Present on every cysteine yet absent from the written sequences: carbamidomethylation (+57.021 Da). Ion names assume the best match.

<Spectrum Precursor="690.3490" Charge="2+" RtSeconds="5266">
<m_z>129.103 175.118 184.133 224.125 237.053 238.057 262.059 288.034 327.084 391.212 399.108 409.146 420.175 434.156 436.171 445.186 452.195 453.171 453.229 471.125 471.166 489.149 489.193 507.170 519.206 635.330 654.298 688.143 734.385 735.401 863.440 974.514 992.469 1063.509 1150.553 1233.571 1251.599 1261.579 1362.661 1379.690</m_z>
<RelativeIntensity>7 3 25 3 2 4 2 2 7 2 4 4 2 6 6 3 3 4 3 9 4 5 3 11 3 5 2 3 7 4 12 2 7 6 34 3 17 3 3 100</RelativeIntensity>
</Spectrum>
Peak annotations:
175.118: y1
635.330: y5
734.385: y6
863.440: y7
992.469: y8
1063.509: y9
1150.553: y10
1251.599: y11
1233.571: y11-H2O
1379.690: p
Putative IDs:
1. KTSAEEVNQAFR (confidence 0.99)
PTMs: none | Molecular formula: C58H94N18O21 | Mass error: -0.5 ppm | Matched intensity: 58% | Bond coverage: 8 of 11 | Observed mass: 1378.683 Da | Order taken from the database: N8-F11

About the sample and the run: The sample: organism: Physcomitrella patens. The protein sample was treated with trypsin for digestion. Spectra were acquired on TripleTOF 5600.